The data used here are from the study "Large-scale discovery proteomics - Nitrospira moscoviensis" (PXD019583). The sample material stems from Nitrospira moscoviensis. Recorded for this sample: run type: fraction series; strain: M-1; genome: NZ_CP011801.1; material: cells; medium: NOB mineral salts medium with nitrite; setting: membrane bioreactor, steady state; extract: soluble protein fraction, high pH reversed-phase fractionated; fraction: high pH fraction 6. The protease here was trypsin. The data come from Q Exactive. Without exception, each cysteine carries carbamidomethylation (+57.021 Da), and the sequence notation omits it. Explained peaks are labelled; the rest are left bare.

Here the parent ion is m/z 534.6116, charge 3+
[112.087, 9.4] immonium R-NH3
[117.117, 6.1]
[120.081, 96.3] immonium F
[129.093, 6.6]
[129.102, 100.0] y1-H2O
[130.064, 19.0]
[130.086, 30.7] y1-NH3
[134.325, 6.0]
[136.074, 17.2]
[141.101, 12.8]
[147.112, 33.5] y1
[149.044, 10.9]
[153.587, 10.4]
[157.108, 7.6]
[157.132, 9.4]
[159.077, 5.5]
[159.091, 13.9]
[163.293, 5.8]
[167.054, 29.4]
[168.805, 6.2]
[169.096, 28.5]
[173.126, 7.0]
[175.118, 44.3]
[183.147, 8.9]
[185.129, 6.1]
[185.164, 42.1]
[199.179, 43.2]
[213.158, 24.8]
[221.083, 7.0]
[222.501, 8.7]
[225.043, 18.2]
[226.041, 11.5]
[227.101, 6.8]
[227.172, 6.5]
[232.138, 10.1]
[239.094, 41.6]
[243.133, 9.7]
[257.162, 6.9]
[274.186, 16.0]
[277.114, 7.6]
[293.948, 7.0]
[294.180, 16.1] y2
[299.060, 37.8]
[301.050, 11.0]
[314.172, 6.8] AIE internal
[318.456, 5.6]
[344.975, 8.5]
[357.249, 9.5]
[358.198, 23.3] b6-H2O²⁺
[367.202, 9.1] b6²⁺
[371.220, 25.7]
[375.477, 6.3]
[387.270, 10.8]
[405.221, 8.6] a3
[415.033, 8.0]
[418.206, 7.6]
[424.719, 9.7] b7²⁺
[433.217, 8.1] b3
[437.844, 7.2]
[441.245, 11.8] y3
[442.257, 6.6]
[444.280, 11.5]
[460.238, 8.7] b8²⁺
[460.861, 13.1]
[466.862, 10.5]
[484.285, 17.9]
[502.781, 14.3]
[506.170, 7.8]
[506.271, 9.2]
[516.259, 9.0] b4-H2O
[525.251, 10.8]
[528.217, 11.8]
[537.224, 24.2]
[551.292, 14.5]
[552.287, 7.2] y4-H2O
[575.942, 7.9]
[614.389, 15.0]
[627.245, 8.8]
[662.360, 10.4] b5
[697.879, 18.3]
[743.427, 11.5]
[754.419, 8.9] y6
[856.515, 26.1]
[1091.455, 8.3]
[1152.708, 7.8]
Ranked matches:
1) REFTKADAIEFFK | almost certain
Theoretical neutral mass: 1600.8249 Da | Protein match: Threonine--tRNA ligase (thrS, A0A0K2G831) | Protein's organism: Nitrospira moscoviensis
Looks chimeric with: VILEAVSPLK [z=2] - 213.158 (b2); 357.249 (y3); 444.280 (y4); 614.389 (y6); 743.427 (y7); 856.515 (y8)